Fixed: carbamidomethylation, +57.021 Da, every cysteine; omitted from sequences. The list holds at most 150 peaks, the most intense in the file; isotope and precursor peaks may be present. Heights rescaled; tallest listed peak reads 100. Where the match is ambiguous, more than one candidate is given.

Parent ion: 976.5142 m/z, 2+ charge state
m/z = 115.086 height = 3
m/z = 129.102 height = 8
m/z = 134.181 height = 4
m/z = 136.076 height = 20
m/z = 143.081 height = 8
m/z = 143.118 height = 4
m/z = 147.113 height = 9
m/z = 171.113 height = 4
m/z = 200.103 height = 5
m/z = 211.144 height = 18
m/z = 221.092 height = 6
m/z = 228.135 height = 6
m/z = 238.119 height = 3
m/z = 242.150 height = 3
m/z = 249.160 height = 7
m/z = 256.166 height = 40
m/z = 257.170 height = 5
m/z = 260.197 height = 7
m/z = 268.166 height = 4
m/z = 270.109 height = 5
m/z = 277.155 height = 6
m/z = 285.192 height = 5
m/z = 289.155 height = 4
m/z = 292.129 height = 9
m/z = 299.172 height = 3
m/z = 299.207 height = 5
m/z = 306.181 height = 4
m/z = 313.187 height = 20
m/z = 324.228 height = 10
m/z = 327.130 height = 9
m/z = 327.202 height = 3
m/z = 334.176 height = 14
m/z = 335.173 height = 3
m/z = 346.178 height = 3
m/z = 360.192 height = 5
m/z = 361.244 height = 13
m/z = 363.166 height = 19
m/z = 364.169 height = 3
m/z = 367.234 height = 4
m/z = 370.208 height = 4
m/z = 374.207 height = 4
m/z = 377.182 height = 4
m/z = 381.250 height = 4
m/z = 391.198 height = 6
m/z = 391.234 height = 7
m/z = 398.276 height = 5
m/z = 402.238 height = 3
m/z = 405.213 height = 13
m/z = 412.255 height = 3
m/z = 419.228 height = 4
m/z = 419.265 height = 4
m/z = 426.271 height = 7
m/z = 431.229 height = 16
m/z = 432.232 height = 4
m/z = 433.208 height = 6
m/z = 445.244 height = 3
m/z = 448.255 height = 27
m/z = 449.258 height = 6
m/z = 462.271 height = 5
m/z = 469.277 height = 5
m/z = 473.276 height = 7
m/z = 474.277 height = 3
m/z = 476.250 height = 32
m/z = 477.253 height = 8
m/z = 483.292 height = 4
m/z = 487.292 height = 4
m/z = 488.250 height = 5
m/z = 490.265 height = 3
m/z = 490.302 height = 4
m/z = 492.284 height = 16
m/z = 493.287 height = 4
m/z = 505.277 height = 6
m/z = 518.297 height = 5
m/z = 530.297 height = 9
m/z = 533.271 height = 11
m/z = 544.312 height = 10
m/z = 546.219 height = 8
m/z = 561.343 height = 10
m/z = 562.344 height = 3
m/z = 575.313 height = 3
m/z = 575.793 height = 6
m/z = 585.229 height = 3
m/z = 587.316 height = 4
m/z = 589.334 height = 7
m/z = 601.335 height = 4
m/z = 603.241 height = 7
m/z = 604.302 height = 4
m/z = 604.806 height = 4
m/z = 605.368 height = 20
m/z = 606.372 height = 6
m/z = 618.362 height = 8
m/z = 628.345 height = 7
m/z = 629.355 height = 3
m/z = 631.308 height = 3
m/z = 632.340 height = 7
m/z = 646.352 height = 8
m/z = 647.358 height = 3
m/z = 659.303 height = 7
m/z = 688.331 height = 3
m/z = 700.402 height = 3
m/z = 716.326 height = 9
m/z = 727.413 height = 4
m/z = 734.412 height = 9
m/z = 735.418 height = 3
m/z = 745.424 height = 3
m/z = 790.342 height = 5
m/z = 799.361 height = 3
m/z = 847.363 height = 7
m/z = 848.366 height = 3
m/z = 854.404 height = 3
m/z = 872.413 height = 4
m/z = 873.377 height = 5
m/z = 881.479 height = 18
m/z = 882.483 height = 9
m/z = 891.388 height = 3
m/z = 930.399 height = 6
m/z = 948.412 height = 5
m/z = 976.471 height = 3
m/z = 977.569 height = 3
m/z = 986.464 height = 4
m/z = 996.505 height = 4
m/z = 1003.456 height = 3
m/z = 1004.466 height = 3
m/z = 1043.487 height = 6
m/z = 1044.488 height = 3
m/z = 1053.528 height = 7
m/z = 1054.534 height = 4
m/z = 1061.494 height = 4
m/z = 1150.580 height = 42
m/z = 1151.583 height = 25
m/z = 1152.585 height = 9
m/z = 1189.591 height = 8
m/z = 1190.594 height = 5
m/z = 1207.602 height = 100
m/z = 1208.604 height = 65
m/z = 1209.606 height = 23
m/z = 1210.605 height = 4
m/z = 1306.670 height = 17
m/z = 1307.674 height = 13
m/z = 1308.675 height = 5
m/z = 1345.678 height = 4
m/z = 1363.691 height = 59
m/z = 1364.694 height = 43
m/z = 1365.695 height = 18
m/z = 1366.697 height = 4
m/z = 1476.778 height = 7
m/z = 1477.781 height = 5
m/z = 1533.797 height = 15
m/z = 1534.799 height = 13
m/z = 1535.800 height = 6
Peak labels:
147.113 y1
260.197 y2
361.244 y3
492.284 y4
605.368 y5
734.412 y6
881.479 y7
996.505 y8
1053.528 y9
1150.580 y10
575.793 y10^2
1207.602 y11
604.302 y11^2
1306.670 y12
1363.691 y13
1476.778 y14
1533.797 y15
143.081 b2
256.166 b3
419.228 b4
476.250 b5
589.334 b6
646.352 b7
745.424 b8
129.102 y1-18
474.277 y4-18
1189.591 y11-18
1345.678 y13-18
628.345 b7-18
727.413 b8-18
115.086 a2
391.234 a4
448.255 a5
561.343 a6
618.362 a7
143.118 internal-GI-28
171.113 internal-GI
221.092 internal-YG
228.135 internal-GIG
249.160 internal-LY-28
270.109 internal-PGD
277.155 internal-LY
327.130 internal-GPGD
327.202 internal-GIGV
334.176 internal-LYG
346.178 internal-LMT
391.198 internal-YGIG
405.213 internal-ALYG
546.219 internal-PGDFE
659.303 internal-PGDFEL
136.076 Imm-Y
257.170 b3 M+1
449.258 a5 M+1
477.253 b5 M+1
493.287 y4 M+1
562.344 a6 M+1
604.806 y11^2 M+1
606.372 y5 M+1
647.358 b7 M+1
735.418 y6 M+1
882.483 y7 M+1
1054.534 y9 M+1
1151.583 y10 M+1
1152.585 y10 M+2
1190.594 y11-18 M+1
1208.604 y11 M+1
1209.606 y11 M+2
1210.605 y11 M+3
1307.674 y12 M+1
1308.675 y12 M+2
1364.694 y13 M+1
1365.695 y13 M+2
1366.697 y13 M+3
1477.781 y14 M+1
1534.799 y15 M+1
1535.800 y15 M+2
ID: AALYGIGVGPGDFELMTLK
Assignment confidence: confident
PTMs: none
Elemental formula: C90H142N20O26S
Calculated mass: 1951.0125 Da
Matched intensity: 70%
Backbone bonds with an ion: 17 of 18
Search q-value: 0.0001
Neutral mass: 1951.014 Da
Stretches of unproven order: none

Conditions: Source organism: Dehalobacter restrictus. Digestion: trypsin. The spectra come from Orbitrap Exploris 480, and fragmentation was by HCD.